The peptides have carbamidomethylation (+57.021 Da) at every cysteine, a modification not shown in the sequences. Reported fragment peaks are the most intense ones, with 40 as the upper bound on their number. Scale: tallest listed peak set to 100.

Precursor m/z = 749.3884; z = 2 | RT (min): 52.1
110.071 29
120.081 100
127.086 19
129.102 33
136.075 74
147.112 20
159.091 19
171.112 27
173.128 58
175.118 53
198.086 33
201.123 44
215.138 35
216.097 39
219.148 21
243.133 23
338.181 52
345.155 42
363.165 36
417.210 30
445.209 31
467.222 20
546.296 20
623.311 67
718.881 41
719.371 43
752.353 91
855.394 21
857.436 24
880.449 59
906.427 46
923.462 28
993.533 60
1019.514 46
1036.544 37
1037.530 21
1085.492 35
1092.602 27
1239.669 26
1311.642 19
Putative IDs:
#1 QSFVLK(+43.01)EGVEYR - 90%
Modifications: carbamylation on K6
Precursor error: -0.1 ppm
Source protein: Rho GDP-dissociation inhibitor 1 (ARHGDIA, P52565)
Organism: Homo sapiens
Order taken from the database: Q1-S2, G8-V9
Fragment ions: 120.081 [immonium F], 136.075 [immonium Y], 175.118 [y1], 198.086 [b2-H2O], 216.097 [b2], 338.181 [y2], 345.155 [b3-H2O], 363.165 [b3], 445.209 [b4-NH3], 467.222 [y3], 623.311 [y5], 752.353 [y6], 906.427 [y7-NH3], 923.462 [y7], 1019.514 [y8-NH3], 1036.544 [y8]

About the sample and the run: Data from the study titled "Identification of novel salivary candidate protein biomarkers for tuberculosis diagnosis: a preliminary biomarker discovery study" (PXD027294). Sample: Homo sapiens. Sample conditions: material: saliva. Cleaved with trypsin. Peptides were fragmented with HCD and the spectra were recorded on Q Exactive.